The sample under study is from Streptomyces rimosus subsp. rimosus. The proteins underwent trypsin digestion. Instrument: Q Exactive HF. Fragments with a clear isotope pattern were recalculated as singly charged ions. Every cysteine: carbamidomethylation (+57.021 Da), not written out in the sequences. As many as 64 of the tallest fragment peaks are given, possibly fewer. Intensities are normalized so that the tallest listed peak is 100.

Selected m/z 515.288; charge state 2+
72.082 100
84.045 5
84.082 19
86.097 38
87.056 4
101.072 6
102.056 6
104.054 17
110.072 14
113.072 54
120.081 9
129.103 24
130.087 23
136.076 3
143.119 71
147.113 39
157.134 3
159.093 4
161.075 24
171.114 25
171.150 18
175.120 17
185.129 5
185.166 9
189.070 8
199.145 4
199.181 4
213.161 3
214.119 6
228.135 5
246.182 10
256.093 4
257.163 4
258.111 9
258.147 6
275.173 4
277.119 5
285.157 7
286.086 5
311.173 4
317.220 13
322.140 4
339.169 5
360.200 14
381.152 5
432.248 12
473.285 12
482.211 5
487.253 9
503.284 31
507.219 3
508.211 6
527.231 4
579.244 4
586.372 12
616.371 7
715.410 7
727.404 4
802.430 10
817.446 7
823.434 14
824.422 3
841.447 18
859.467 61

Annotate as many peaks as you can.
y1+: 175.120
y3+: 360.200
y4+: 473.285
y5+: 586.372
y6+: 715.410
y8+: 859.467
b2+: 171.114
b3+: 228.135
b8+: 727.404
a2+: 143.119
Imm-V: 72.082
Imm-E-H2O: 84.045
Imm-L/I: 86.097
Imm-Q: 101.072
Imm-E: 102.056

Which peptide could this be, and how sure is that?
1. AVGSELLGQR - near certain

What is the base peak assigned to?
m/z 72.082: Imm-V, the immonium ion of valine.

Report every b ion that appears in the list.
b2, b3 and b8.

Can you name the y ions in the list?
y1, y3, y4, y5, y6 and y8.

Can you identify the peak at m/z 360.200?
The ion observed at m/z 360.200 is y3+. It represents the last 3 residues (GQR), charge 1+.